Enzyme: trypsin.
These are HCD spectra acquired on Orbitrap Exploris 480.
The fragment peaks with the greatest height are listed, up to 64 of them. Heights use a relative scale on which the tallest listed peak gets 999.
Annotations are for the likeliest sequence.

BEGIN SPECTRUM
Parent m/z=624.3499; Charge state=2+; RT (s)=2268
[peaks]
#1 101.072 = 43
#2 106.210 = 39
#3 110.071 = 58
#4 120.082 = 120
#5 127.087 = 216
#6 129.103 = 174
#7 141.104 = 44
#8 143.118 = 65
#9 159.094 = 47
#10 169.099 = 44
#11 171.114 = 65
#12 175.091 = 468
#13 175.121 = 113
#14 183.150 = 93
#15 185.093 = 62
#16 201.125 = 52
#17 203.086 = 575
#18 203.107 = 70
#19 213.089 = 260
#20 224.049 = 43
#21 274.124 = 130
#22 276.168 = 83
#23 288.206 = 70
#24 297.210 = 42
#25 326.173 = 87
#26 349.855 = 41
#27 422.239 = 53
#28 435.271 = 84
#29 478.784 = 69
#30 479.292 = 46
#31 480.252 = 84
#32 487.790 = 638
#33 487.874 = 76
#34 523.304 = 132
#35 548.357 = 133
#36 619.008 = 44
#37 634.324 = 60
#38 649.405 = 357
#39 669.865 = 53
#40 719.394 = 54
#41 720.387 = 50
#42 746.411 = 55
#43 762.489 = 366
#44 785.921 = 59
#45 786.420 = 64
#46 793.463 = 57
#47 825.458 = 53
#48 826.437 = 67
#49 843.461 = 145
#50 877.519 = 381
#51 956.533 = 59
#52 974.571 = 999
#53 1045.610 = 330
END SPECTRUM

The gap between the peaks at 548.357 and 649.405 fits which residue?
Peak-to-peak difference 101.048; matches threonine (T), residue mass 101.048.

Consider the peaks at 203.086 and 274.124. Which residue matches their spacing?
The spacing comes out at 71.038. That corresponds to alanine (A), residue mass 71.037.

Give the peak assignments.
120.082  imm F
141.104  int AP-CO
169.099  int AP
175.091  a2
175.121  y1
185.093  int PD-CO
203.086  b2
213.089  int PD
274.124  b3
288.206  y2
326.173  int PDL
435.271  y3
478.784  y8-H2O 2+
487.790  y8 2+
523.304  y9 2+
548.357  y4
649.405  y5
762.489  y6
877.519  y7
974.571  y8
1045.610  y9

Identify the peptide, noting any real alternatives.
* AMAPDLTLFIR, firm